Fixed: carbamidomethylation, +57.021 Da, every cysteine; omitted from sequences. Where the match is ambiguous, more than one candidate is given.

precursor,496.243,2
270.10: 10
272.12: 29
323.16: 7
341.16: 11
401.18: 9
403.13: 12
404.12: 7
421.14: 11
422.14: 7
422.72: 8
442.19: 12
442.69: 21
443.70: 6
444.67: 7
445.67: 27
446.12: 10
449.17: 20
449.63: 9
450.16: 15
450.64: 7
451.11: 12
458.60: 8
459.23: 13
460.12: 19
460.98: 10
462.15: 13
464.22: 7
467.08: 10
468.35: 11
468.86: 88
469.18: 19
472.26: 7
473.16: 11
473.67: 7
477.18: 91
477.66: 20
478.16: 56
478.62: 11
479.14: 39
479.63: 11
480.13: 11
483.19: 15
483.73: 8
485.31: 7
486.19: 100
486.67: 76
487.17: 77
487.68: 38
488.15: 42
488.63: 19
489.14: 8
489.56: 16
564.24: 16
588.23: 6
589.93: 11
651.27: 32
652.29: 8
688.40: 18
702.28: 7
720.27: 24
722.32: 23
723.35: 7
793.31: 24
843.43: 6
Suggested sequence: TPAASYEPR (99%)
Mods: none
Share of listed intensity explained: 18%
Neutral mass: 990.471 Da
Ions assigned: 270.10 -> b3, 272.12 -> y2, 323.16 -> b4-H2O, 341.16 -> b4, 401.18 -> y3, 445.67 -> y8^2+, 564.24 -> y4, 651.27 -> y5, 652.29 -> y5 iso1, 702.28 -> b7-H2O, 720.27 -> b7, 722.32 -> y6, 723.35 -> y6 iso1, 793.31 -> y7

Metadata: Recorded for this sample: organism: Oryzias latipes (Medaka); genotype: wild type. Digested with trypsin. Low-resolution MS/MS; allow 0.5 m/z on fragment masses.